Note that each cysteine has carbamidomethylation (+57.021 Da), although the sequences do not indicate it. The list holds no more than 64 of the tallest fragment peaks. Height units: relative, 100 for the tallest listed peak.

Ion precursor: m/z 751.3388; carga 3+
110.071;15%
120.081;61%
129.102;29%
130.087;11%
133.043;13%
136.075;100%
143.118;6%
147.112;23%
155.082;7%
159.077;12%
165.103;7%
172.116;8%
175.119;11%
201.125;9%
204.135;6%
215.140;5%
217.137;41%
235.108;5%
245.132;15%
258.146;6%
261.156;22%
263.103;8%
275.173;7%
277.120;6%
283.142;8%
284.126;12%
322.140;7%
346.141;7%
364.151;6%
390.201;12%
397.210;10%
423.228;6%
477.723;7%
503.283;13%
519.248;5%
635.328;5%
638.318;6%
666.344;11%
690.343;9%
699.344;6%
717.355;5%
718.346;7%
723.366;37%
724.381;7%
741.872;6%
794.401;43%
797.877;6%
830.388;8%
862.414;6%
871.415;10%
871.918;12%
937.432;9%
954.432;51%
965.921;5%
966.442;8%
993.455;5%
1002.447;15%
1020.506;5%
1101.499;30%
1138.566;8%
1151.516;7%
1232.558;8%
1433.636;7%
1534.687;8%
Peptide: SAYPGQITSN[+0.9840]MFCAGYLEGGK
Confidence in the match: favoured
Lower-ranked matches: SAYPGQITSNMFCAGYLEGGK isolated at M+1 (outside chance); SAYPGQ[+0.9840]ITSNMFCAGYLEGGK (outside chance)
From protein: Serine protease 1 (PRSS1, P00760)
Observed mass: 2250.995 Da
Fragment ions (first sequence): y1 = 147.112, y2 = 204.135, y3 = 261.156, y4 = 390.201, y5 = 503.283, y6 = 666.344, y7 = 723.366, y8 = 794.401, y9 = 954.432, y9(2+) = 477.723, y10 = 1101.499, y11 = 1232.558, y18(2+) = 965.921, b2 = 159.077, b3 = 322.140, b7 = 717.355, b11 = 1151.516, y1-18 = 129.102, y1-17 = 130.087, b7-18 = 699.344, b10-18 = 1002.447, int(PG) = 155.082, int(IT) = 215.140, int(AY) = 235.108, int(PGQ) = 283.142, imm F = 120.081, imm C(cam) = 133.043, imm Y = 136.075

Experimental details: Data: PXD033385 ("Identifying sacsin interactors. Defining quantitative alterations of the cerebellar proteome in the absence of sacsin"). Species in the dataset: Homo sapiens and Mus musculus. The digestion used trypsin. Precursors were fragmented using HCD.